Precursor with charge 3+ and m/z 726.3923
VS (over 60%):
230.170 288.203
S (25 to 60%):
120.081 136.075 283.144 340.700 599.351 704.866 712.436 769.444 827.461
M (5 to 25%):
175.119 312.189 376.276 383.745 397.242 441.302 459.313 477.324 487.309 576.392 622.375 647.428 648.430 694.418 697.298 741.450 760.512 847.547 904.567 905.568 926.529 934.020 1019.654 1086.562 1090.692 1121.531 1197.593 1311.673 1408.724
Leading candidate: FYTK(tmt)PPQC(cam)VDIPVDLR
ID confidence: 0.99
Runners-up: nothing close
Chemical formula: C97[13C]4H158N23[15N]O27S | Calculated monoisotopic mass: 2176.1554 Da | Precursor error: -0.1 ppm | Bonds covered: 10 of 15 | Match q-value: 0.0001 | Residues the ladder does not order: F1-Y2, T3-K4, P6-Q7, P12-D14
Fragment assignments:
imm(F) 120.08
imm(Y) 136.08
y1 175.12
cleaved tag 230.17
a2 283.14
y2 288.20
internal TK(tmt)-H2O 441.30
internal TK(tmt) 459.31
y5 599.35
internal YTK(tmt) 622.38
y6-H2O 694.42
internal PPQC(cam)VD 697.30
y12++ 704.87
y6 712.44
a4 741.45
b4 769.44
y7 827.46
y8 926.53
y14++ 934.02
y9 1086.56
y10-NH3 1197.59
y11 1311.67
y12 1408.72

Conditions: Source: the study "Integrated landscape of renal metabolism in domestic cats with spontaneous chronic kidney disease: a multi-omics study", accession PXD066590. The sample is from Felis catus. Sample details: material: kidney medulla. enzyme=trypsin. What were the spectra measured on? Orbitrap Fusion Lumos.